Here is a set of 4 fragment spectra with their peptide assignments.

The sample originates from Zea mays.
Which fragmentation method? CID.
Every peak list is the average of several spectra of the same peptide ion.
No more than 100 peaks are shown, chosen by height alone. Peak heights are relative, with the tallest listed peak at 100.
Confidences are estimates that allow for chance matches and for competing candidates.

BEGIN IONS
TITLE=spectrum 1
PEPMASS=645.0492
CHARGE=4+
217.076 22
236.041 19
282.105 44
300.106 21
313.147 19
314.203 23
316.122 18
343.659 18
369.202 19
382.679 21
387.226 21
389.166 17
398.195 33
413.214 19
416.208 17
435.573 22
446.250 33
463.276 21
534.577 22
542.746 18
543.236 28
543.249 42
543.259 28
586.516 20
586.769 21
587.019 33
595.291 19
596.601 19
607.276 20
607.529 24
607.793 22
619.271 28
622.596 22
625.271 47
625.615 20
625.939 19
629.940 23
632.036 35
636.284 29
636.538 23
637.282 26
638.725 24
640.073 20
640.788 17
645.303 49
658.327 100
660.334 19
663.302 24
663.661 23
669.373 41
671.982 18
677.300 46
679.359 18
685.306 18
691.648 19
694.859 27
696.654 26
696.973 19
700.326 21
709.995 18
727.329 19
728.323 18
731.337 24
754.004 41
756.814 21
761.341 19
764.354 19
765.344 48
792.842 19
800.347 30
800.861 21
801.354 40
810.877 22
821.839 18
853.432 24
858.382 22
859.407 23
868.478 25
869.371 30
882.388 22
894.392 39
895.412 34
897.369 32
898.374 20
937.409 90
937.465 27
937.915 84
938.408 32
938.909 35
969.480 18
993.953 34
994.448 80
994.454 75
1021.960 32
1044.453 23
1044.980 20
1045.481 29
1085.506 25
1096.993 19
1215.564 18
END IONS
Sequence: DTTATTLSWFTHMAMSHPDVAEK - high
PTMs: none
Bond coverage: 14 of 22
Interpreted peaks: y4 (446.250); y6 (658.327); y7^2 (398.195); y8 (882.388); y10^2 (542.746); y11 (1215.564); y13^2 (727.329); y14^2 (800.861); y16^2 (937.409); y16^3 (625.271); y17^2 (993.953); y18^2 (1044.453); y18^3 (696.654); y20^3 (754.004); b2 (217.076); b4 (389.166); y5-H2O (543.259); b3-H2O (300.106); precursor-NH3^4 (640.788); y16^3 M+1 (625.615); y16^3 M+2 (625.939); y14^2 M+1 (801.354); y16^2 M+1 (937.915); y16^2 M+2 (938.408); y16^2 M+3 (938.909); y17^2 M+1 (994.448); y17^2 M+1 (994.454)

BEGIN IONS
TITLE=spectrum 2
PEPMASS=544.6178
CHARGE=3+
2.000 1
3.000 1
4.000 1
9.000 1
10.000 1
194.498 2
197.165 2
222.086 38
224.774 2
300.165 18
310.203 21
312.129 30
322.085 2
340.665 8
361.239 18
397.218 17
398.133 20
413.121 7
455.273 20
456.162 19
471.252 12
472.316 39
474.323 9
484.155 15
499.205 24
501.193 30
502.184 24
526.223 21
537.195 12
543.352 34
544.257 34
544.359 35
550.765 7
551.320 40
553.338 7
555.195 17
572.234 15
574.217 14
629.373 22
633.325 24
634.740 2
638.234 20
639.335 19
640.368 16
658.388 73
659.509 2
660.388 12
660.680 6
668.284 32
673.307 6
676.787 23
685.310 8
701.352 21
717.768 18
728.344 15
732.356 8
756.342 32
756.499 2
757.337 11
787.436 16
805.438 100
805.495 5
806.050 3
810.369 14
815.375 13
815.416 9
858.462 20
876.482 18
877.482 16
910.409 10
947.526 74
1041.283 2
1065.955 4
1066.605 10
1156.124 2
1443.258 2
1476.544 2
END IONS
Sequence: DAANEALAAFDALLAR - fairly high
PTMs: none
Bond coverage: 7 of 15
Interpreted peaks: y4 (472.316); y6 (658.388); y7 (805.438); y8 (876.482); y9 (947.526); b5 (501.193); b6 (572.234); b7 (685.310); b8 (756.342); y6-H2O (640.368); y7-H2O (787.436); y8-H2O (858.462); b5-NH3 (484.155); b6-NH3 (555.195); b7-NH3 (668.284); b9-NH3 (810.369); a8 (728.344); b8 M+1 (757.337); y8 M+1 (877.482)

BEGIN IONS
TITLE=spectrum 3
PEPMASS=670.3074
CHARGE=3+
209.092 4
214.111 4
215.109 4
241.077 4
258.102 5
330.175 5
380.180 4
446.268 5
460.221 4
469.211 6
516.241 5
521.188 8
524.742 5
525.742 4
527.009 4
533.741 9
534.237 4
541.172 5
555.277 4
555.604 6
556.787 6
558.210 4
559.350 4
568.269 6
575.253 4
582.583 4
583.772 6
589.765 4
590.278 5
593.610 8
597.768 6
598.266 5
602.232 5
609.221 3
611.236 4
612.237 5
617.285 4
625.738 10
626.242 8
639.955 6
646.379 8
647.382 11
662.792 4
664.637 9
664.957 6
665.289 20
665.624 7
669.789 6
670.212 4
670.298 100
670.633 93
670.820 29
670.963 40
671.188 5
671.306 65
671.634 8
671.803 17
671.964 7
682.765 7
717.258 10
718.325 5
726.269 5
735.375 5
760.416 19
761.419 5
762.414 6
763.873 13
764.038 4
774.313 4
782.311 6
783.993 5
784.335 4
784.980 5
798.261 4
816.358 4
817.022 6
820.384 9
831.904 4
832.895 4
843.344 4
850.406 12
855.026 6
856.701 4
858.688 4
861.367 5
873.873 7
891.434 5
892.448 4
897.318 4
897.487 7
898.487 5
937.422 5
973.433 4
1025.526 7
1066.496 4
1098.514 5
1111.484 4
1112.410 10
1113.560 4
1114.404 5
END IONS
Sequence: C[Carbamidomethyl]ADHGPC[Carbamidomethyl]VSGAHNSIVTAR - high
PTMs: carbamidomethylation on C1 and carbamidomethylation on C7
Bond coverage: 11 of 18
Interpreted peaks: y4 (446.268); y5 (559.350); y6 (646.379); y7 (760.416); y8 (897.487); y10 (1025.526); y11^2 (556.787); y16^2 (831.904); b5 (541.172); b7 (798.261); b8 (897.318); b10^2 (521.188); b11 (1112.410); b15^2 (782.311); y3-NH3 (330.175); b14-NH3^2 (717.258); b17-NH3^2 (873.873); precursor-NH3^3 (664.637); precursor^3 (670.298); precursor^3 M+1 (670.633); precursor^3 M+2 (670.963); precursor^3 M+3 (671.306); y7 M+1 (761.419); y8 M+1 (898.487)

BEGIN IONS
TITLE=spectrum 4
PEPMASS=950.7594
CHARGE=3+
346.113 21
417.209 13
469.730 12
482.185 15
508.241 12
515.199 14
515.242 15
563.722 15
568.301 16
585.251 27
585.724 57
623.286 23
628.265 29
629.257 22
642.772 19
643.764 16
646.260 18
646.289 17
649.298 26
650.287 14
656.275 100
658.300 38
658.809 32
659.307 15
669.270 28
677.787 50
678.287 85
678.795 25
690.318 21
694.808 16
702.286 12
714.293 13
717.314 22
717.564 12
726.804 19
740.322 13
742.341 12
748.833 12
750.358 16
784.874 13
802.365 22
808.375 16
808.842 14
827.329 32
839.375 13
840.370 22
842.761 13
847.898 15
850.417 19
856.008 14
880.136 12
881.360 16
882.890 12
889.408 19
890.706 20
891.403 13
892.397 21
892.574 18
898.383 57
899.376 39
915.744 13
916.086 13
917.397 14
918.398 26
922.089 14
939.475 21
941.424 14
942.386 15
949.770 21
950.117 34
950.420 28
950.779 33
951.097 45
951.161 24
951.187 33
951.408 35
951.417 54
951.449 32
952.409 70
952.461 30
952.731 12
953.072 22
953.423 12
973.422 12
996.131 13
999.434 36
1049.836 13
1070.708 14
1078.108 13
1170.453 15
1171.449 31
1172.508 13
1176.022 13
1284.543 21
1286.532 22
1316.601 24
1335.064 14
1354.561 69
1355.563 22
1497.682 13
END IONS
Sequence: ANC[Carbamidomethyl]PAAAGNGDGNLAPLDTATPTAFDNAY - fairly high
PTMs: carbamidomethylation on C3
Bond coverage: 11 of 28
Interpreted peaks: y4 (482.185); y5 (629.257); y8 (898.383); y9 (999.434); y12 (1286.532); b3 (346.113); b6 (585.251); b7 (656.275); b9 (827.329); b13 (1170.453); b15 (1354.561); y8-NH3 (881.360); internal PTAF (417.209); y8 M+1 (899.376); b15 M+1 (1355.563)